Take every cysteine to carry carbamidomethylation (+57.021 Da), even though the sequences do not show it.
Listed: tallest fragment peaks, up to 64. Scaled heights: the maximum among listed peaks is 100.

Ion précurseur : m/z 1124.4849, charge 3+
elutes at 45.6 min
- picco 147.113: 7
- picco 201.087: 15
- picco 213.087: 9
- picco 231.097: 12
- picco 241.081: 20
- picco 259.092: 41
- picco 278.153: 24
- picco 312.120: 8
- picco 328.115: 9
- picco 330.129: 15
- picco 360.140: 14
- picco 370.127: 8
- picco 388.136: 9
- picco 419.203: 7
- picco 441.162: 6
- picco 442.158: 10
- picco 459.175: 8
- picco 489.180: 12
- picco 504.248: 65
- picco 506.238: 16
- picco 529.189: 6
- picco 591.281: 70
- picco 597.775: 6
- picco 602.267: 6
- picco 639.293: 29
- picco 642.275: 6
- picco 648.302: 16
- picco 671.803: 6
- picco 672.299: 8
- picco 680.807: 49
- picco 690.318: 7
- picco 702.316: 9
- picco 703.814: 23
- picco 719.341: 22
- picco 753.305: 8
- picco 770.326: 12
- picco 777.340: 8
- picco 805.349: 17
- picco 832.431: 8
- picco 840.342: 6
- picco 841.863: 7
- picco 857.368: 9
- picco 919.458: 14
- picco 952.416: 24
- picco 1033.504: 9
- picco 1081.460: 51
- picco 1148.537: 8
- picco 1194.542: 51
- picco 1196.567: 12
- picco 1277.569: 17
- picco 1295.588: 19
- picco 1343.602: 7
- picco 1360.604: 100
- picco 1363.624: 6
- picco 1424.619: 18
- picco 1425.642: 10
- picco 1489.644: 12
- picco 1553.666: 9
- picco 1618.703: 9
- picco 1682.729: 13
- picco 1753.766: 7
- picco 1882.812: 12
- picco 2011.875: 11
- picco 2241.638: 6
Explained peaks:
ion	m/z
y1	147.113
int. EA	201.087
int. PD	213.087
int. TE	231.097
int. EE-H2O	241.081
int. EE	259.092
y2	278.153
int. EEA-H2O	312.120
int. PDD	328.115
int. EEA	330.129
int. TEE	360.140
int. EEE-H2O	370.127
int. EEE	388.136
b4	419.203
int. PDDN	442.158
int. EEEA	459.175
int. TEEE	489.180
y4	504.248
b5	506.238
int. PDDNS	529.189
y5	591.281
b11^2	597.775
b12-H2O^2	639.293
int. PDDNSL	642.275
b12^2	648.302
y12-H2O^2	671.803
b7-H2O	672.299
y12^2	680.807
b7	690.318
y6-NH3	702.316
b13-H2O^2	703.814
y6	719.341
b14^2	777.340
b8	805.349
y7	832.431
b15^2	841.863
y8	919.458
b9	952.416
y9	1033.504
b10	1081.460
y10	1148.537
b11	1194.542
b12-H2O	1277.569
b12	1295.588
y12-NH3	1343.602
y12	1360.604
b13	1424.619
y13	1489.644
b14	1553.666
y14	1618.703
b15	1682.729
b16	1753.766
b17	1882.812
b18	2011.875
Rank 1: (pyro)-QGIHSPSDFELTEEEAEEPDDNSLQSPEMK
How sure: almost certain
Mass error: +0.6 ppm
Explained intensity: 92%
Protein match: Forkhead box protein R2 (FOXR2, Q6PJQ5)
Location: 144-173
Precursor neutral mass: 3370.433 Da
Residues the ladder does not order: Q1-H4, P6-S7, P19-D20, P27-E28

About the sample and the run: Origin (species): Homo sapiens. Proteins were digested with trypsin. Fragment ions were generated by HCD.